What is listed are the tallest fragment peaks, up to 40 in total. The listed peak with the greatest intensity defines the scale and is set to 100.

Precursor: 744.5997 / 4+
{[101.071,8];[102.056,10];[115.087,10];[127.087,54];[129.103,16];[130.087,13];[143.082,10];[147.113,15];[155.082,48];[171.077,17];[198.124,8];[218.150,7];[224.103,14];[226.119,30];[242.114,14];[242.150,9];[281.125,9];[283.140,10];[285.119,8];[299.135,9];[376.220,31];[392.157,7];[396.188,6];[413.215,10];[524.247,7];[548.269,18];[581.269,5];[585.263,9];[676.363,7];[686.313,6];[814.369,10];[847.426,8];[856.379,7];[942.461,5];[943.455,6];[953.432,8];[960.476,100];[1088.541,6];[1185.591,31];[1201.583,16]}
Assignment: GPSGPQGP(+15.99)SGPP(+15.99)GPKGNSGEP(+15.99)GAP(+15.99)GNKGDTGAK
Probability: 10%
Other contenders: GPSGPQGPSGP(+15.99)P(+15.99)GPKGNSGEP(+15.99)GAP(+15.99)GNKGDTGAK (10%); GPSGPQGPSGPP(+15.99)GP(+15.99)KGNSGEP(+15.99)GAP(+15.99)GNKGDTGAK (10%); something else (70%)
Too few site-determining ions to place the modification firmly.
Labelled peaks (first sequence):
* 101.071 = immonium Q
* 102.056 = immonium E
* 127.087 = a2
* 129.103 = y1-H2O
* 130.087 = y1-NH3
* 143.082 = internal-GP(+15.99)-CO
* 147.113 = y1
* 155.082 = b2
* 171.077 = internal-GP(+15.99)
* 198.124 = internal-PQ-CO
* 218.150 = y2
* 224.103 = b3-H2O
* 226.119 = internal-PQ
* 242.114 = b3
* 281.125 = b4-H2O
* 283.140 = internal-GPQ
* 285.119 = internal-P(+15.99)GN
* 299.135 = b4
* 376.220 = y4
* 396.188 = b5
* 413.215 = internal-P(+15.99)GNK
* 524.247 = b6
* 548.269 = y6
* 581.269 = b7
* 585.263 = internal-P(+15.99)GNKGD
* 676.363 = y7
* 847.426 = y9
* 942.461 = y10-H2O
* 943.455 = y10-NH3
* 960.476 = y10
* 1088.541 = y12
* 1201.583 = y13

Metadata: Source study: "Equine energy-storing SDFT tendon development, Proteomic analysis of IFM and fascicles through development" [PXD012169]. Sample origin: Equus caballus. Recorded for this sample: material: superficial digital flexor tendon fascicles. Enzymatic digestion was performed using trypsin. Acquisition instrument: Q Exactive.